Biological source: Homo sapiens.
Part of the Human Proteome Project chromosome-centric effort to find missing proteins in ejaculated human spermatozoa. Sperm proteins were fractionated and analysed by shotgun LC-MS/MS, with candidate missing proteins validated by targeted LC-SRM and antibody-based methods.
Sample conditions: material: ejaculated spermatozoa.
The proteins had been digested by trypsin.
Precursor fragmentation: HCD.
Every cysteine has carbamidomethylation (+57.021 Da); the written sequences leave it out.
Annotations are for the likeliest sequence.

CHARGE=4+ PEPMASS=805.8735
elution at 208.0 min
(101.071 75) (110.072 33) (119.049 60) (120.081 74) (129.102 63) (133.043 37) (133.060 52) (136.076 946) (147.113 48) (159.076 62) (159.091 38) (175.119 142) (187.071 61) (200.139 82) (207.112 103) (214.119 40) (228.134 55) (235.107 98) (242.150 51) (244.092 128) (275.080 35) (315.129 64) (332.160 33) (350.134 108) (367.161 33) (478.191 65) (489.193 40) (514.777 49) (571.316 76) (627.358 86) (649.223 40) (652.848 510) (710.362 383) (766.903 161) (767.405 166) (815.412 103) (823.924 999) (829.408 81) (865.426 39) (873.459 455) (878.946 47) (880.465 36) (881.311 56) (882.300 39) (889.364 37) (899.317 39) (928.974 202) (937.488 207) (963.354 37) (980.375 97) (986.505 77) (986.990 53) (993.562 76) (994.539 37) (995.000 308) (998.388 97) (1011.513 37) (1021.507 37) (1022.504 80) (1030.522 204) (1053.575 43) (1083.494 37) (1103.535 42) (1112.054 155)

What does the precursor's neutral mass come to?
It comes to 3219.465 Da, via (m/z − 1.00728) × 4.

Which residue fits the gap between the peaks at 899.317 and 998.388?
gap=99.071; residue=valine (V); residue mass=99.068

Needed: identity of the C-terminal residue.
R, arginine.

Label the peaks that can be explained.
175.12 y1 +R | 627.36 y5 | 514.78 y8^2 +MNR | 571.32 y9^2 +L | 652.85 y10^2 +Y | 710.36 y11^2 +D | 766.90 y12^2 +I | 823.92 y13^2 +N | 873.46 y14^2 +V | 937.49 y15^2 +Q | 995.00 y16^2 +D | 1030.52 y17^2 +A | 1112.05 y18^2 +Y | 159.08 b2 +AS | 489.19 b5 +SEN | 649.22 b6 +C | 899.32 b8 +YS | 998.39 b9 +V | 1011.51 y8-NH3 | 815.41 y13-NH3^2 | 928.97 y15-NH3^2 | 1021.51 y17-H2O^2 | 1103.54 y18-NH3^2 | 881.31 b8-H2O | 882.30 b8-NH3 | 980.38 b9-H2O | 187.07 int(AD) | 200.14 int(QV-CO) | 207.11 int(YA-CO) | 214.12 int(VN) | 228.13 int(QV) | 235.11 int(YA) | 244.09 int(EN) | 275.08 int(NC) | 315.13 int(ADQ) | 350.13 int(YAD) | 478.19 int(YADQ) | 101.07 imm(Q) | 133.04 imm(C(cam)) | 136.08 imm(Y) | 767.41 y12^2 iso1

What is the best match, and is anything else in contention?
ASSENCYSVYADQVNIDYLMNRPQNLR, 99%